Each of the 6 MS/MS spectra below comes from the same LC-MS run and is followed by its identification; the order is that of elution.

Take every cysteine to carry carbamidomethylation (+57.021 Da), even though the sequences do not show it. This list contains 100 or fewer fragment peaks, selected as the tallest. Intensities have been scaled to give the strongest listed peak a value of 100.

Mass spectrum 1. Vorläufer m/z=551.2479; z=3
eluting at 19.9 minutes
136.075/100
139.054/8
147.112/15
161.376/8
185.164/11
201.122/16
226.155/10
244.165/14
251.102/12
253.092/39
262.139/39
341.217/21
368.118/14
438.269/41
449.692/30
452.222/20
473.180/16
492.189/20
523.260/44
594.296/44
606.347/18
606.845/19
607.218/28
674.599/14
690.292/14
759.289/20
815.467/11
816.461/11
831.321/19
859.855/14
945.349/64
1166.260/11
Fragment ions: [(452.222, "y3 +YNR"), (523.260, "y4 +A"), (594.296, "y5 +A"), (759.289, "b7"), (945.349, "b9 +AD"), (473.180, "b9++"), (136.075, "Y immonium")]
Proposed sequence: AADRDDDADLAAYNR
Reliability: high
Close rivals: n/a
Bond coverage: 5 of 14 | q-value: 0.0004

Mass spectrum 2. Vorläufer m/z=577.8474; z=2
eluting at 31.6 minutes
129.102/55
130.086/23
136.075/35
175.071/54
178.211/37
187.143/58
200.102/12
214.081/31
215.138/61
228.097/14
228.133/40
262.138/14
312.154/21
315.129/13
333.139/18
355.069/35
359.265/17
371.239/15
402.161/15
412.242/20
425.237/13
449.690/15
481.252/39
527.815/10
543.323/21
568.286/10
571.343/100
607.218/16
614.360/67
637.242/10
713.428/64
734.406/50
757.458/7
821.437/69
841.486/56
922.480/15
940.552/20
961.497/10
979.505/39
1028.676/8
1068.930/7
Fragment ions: [(371.239, "y3 +PVR"), (543.323, "y5 +TA"), (614.360, "y6 +A"), (841.486, "y8 +QV"), (940.552, "y9 +V"), (215.138, "b2 +TL"), (412.242, "y8-H2O++"), (425.237, "b4-NH3"), (187.143, "a2")]
Proposed sequence: TLVQVATAPVR
Reliability: very high
Close rivals: n/a
Bond coverage: 5 of 10 | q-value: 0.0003
Probably co-isolated: SSGTSYPDVLK [z=2] - b2 175.071, b4 333.139, y3 359.265, y5 571.343, y6 734.406, y7 821.437, y8 922.480, y9 979.505

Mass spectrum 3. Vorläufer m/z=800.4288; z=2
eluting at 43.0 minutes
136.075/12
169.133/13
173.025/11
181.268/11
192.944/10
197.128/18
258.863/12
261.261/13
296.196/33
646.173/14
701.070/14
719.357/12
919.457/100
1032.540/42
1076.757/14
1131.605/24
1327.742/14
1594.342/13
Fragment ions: [(919.457, "y9"), (1032.540, "y10 +L"), (1131.605, "y11 +V"), (1327.742, "y13 +PV"), (169.133, "internal-PV-CO"), (197.128, "internal-PV"), (296.196, "internal-PVV")]
Proposed sequence: SGQPVVLPTPGTSFGR
Reliability: high
Close rivals: n/a
Bond coverage: 4 of 15 | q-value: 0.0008

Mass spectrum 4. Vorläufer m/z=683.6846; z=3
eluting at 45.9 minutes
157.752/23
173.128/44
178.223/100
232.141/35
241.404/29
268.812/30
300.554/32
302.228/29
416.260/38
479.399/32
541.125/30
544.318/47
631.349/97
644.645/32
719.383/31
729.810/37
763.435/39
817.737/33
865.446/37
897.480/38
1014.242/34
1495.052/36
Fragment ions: [(232.141, "y2 +GR"), (416.260, "y4 +AL"), (544.318, "y5 +Q"), (631.349, "y6 +S"), (865.446, "y8 +SF"), (897.480, "b8")]
Proposed sequence: AIIEHYGITDASFSQALGR
Reliability: high
Close rivals: n/a
Bond coverage: 6 of 18 | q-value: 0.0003

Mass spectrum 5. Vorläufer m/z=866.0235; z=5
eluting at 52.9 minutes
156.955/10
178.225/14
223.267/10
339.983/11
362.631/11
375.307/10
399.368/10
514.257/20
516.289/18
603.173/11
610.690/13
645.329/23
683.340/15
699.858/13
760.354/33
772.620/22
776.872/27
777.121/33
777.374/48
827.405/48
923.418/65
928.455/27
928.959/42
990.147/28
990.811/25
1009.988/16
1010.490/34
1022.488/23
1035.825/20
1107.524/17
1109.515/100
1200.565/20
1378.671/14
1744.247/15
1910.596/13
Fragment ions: [(516.289, "y5"), (645.329, "y6 +E"), (760.354, "y7 +D"), (923.418, "y8 +Y"), (1022.488, "y9 +V"), (1109.515, "y10 +S"), (514.257, "b4"), (683.340, "b13++"), (928.455, "b17++"), (1009.988, "b18++ +Y"), (777.374, "y14-H2O++"), (827.405, "y15-NH3++"), (928.959, "b17++ iso1"), (1010.490, "b18++ iso1")]
Proposed sequence: RLEDALSGASVEHTIEFYPAGHGFAVPDHLSVYDEAAAQR
Reliability: high
Close rivals: n/a
Bond coverage: 10 of 39 | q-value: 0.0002

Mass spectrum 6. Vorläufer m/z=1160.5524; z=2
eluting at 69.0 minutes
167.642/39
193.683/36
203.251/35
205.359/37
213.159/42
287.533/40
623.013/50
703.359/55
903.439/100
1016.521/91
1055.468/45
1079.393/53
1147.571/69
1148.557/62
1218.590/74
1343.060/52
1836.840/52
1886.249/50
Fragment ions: [(703.359, "y6"), (903.439, "y8 +AE"), (1016.521, "y9 +L"), (1147.571, "y10 +M"), (1218.590, "y11 +A"), (213.159, "b2 +LV")]
Proposed sequence: LVANSPDEEFAMLAEAENELK
Reliability: high
Close rivals: n/a
Bond coverage: 6 of 20 | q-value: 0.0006

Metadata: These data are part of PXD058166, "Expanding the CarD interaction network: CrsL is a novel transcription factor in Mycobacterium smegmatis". Sampled organism(s): Mycolicibacterium smegmatis. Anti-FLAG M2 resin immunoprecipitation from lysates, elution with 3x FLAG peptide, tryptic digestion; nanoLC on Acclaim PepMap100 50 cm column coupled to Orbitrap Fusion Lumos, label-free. Conditions of this sample: material: cells; genotype: wild type (untagged); time: stationary phase (24 h); medium: Middlebrook 7H9 with 0.2% glycerol and 0.05% Tween 80; extract: anti-FLAG immunoprecipitation eluate. Digested with trypsin. Recorded with HCD fragmentation (instrument: Orbitrap Fusion Lumos).